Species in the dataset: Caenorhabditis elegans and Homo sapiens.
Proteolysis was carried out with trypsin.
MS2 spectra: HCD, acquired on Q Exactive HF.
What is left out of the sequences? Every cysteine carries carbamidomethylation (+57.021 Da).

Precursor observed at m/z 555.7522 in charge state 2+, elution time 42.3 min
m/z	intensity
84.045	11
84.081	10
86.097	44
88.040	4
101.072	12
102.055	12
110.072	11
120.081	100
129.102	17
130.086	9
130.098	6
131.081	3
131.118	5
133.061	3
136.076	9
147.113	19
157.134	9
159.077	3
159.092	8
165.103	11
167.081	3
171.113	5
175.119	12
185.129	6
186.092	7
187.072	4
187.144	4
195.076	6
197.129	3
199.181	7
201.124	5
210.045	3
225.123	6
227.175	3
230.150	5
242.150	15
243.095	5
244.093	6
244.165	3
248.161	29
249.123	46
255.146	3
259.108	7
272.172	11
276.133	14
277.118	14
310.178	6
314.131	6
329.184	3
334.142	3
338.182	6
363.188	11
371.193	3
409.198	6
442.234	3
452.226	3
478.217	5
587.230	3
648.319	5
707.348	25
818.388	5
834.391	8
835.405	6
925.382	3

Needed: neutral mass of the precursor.
Result 1109.490 Da; calc: (m/z − 1.00728) × 2.

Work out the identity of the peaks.
147.11 is y1; 248.16 is y2; 363.19 is y3; 478.22 is y4; 648.32 is y6; 834.39 is y8; 277.12 is b2; 334.14 is b3; 129.10 is y1-H2O; 130.09 is y1-NH3; 230.15 is y2-H2O; 259.11 is b2-H2O; 249.12 is a2; 159.08 is internal EG-CO; 171.11 is internal GL; 187.07 is internal EG; 244.09 is internal GEG; 84.05 is immonium E-H2O; 84.08 is immonium K-NH3; 86.10 is immonium L/I; 88.04 is immonium D; 102.06 is immonium E; 120.08 is immonium F

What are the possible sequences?
FEGEGLDN[Deamidated]TK
Probability: 0.99

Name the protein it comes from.
Fatty acid-binding protein homolog 2 (lbp-2, Q20224, Caenorhabditis elegans), residues 95 to 104.

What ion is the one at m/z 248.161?
The ion y2 accounts for m/z 248.161: the last 2 residues (TK), charge 1+.

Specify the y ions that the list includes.
y1, y2, y3, y4, y6 and y8.

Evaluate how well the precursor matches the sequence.
The calculated value is m/z 555.7511, and the resulting error is +1.9 ppm.